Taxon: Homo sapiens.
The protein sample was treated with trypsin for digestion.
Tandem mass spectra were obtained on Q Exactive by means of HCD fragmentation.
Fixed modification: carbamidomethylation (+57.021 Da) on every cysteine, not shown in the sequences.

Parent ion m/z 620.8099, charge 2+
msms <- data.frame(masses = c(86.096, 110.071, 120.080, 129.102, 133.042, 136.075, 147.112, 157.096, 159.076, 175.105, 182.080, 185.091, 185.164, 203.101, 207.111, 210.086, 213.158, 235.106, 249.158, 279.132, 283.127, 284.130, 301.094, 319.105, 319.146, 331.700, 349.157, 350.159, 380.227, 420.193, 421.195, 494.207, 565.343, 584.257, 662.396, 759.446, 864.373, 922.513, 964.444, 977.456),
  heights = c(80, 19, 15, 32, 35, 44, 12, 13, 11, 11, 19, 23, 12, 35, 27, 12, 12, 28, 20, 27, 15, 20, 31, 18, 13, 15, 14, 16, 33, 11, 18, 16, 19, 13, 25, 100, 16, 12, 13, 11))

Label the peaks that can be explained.
  565.343 y_5
  662.396 y_6
  331.700 y_6²⁺
  759.446 y_7
  380.227 y_7²⁺
  922.513 y_8
  159.076 b_2
  319.105 b_3
  301.094 b_3-H2O
  133.042 imm C(cam)
  136.075 imm Y

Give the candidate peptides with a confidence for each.
#1 GTCYPPPPVPR (confidence 99%)

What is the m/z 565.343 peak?
m/z 565.343 is identified as y_5, representing the last 5 residues (PPVPR), charge 1+.

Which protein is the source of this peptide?
Multifunctional protein CAD (CAD, P27708), residues 1887 to 1897.

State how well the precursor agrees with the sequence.
That is an error of -1.4 ppm, since the calculated m/z is 620.8108.